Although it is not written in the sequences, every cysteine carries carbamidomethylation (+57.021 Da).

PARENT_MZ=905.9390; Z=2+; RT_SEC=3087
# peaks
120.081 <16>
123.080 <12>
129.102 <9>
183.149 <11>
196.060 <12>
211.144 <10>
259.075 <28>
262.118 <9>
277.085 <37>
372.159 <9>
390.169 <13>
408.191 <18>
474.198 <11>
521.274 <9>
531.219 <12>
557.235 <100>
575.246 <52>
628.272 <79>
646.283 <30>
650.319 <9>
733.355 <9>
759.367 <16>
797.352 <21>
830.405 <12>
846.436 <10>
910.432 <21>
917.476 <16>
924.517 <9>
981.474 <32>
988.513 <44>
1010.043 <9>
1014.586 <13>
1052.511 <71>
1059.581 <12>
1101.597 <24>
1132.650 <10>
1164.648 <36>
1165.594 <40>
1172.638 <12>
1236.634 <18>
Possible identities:
#1 [Gln->pyro-Glu]-QTFNTAIAAIM[Oxidation]ELM[Oxidation]NK	99%
Formula: C78H127N19O26S2
Error: -0.4 ppm
Explained intensity: 86%
Bonds covered: 10 of 15
Stretches of unproven order: Q1-N4, M14-K16
Peak labels:
120.08,immonium F
129.10,y1-H2O
196.06,b2-NH3
259.08,internal-M[Oxidation]E-H2O
262.12,internal-FN
277.09,internal-M[Oxidation]E
372.16,internal-IM[Oxidation]E-H2O
390.17,internal-IM[Oxidation]E
408.19,y3
474.20,b4
521.27,y4
557.24,b5-H2O
575.25,b5
628.27,b6-H2O
646.28,b6
650.32,y5
733.36,y6-CH4SO
759.37,b7
797.35,y6
830.41,b8
846.44,y7-CH4SO
910.43,y7
917.48,y8-CH4SO
981.47,y8
988.51,y9-CH4SO
1052.51,y9
1101.60,y10-CH4SO
1165.59,y10
1172.64,y11-CH4SO
1236.63,y11

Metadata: Enzyme used for proteolysis: trypsin. Fragmentation: HCD; instrument: Orbitrap Exploris 480.